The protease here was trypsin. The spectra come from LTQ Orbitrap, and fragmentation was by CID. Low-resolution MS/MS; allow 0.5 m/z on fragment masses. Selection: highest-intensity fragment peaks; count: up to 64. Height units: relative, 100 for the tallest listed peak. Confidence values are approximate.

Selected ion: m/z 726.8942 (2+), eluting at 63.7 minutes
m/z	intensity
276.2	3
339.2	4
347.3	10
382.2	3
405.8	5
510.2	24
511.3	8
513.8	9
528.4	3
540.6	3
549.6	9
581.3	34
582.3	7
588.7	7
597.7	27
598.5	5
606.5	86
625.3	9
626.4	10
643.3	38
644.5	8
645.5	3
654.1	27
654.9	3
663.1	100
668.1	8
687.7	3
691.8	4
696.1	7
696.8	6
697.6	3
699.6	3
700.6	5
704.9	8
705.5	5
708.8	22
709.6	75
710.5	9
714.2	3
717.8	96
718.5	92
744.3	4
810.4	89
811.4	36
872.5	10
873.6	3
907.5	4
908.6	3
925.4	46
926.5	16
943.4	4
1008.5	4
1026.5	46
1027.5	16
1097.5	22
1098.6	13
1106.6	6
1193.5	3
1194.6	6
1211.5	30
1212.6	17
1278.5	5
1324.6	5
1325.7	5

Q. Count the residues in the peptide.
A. It has 13 residues.

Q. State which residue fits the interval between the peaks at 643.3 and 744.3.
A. gap=101.0; residue=threonine (T); residue mass=101.0

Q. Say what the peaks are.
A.
276.2	y2
347.3	y3
581.3	y5
709.6	y6
810.4	y7
405.8	y7 2+
925.4	y8
1026.5	y9
513.8	y9 2+
1097.5	y10
549.6	y10 2+
1211.5	y11
606.5	y11 2+
1324.6	y12
663.1	y12 2+
528.4	b5
643.3	b6
744.3	b7
872.5	b8
943.4	b9
1106.6	b10
1278.5	b12
907.5	y8-H2O
1008.5	y9-H2O
1193.5	y11-H2O
1194.6	y11-NH3
339.2	b3-NH3
625.3	b6-H2O
626.4	b6-NH3
510.2	y4 or b5-H2O
717.8	parent-H2O 2+
582.3	y5 isotope
644.5	b6 isotope
710.5	y6 isotope
811.4	y7 isotope
873.6	b8 isotope
926.5	y8 isotope
1027.5	y9 isotope
1098.6	y10 isotope
1212.6	y11 isotope
1325.7	y12 isotope

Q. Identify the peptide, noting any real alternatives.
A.
1. KINATDTKAYATR (confident)

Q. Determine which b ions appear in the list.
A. b5, b6, b7, b8, b9, b10 and b12.